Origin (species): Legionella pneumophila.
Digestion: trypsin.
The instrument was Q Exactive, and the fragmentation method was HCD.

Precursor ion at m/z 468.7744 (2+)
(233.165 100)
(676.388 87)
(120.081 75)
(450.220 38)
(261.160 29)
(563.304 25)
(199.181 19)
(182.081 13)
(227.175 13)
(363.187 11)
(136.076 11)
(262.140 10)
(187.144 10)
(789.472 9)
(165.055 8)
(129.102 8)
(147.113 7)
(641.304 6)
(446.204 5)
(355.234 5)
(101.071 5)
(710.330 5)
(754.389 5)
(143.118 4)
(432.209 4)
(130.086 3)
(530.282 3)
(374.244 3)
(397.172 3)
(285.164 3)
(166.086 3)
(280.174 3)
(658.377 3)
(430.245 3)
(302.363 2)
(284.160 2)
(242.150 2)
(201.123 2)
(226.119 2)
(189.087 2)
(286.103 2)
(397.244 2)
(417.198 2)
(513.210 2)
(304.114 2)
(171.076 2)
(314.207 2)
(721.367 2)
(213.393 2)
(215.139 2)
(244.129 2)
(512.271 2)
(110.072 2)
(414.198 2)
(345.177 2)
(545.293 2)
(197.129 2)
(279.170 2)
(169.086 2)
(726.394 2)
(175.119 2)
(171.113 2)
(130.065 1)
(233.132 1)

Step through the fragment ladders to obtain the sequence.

The precursor ion (m/z 468.7744, charge 2+) has a neutral mass of 935.534 Da.

y ladder, read from the C-terminal end, beginning with water plus a proton (19.018):
y1 147.113: +128.095 = K
y2 262.140: +115.027 = D
y3 363.187: +101.047 = T
y4 450.220: +87.033 = S
y5 563.304: +113.084 = L/I
y6 676.388: +113.084 = L/I
y7 789.472: +113.084 = L/I
Gap from the last y ion to MH+: 147.07 = F

From the N-terminus, the b series, with one proton (1.007) as its origin:
b2 261.160: +260.153 = possibly F + L/I
b3 374.244: +113.084 = L/I

Record: peptide FILISTDK, matched; mass 935.533 Da, calculated. The masses do not tell L from I, so that choice is not read from the ladders.

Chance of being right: 99%
Fragment ions: a2 (233.17); y6 (676.39); F immonium (120.08); y4 (450.22); b2 (261.16); y5 (563.30); int. IL-CO (199.18); int. IL (227.18); y3 (363.19); y2 (262.14); y7 (789.47); y1-H2O (129.10); y1 (147.11); y4-H2O (432.21); y1-NH3 (130.09); b3 (374.24); y6-H2O (658.38); int. IS (201.12); int. ST (189.09); int. STD-H2O (286.10); int. ISTD (417.20); int. STD (304.11); int. ST-H2O (171.08); int. LIS (314.21); y2-H2O (244.13); y3-H2O (345.18); y5-H2O (545.29)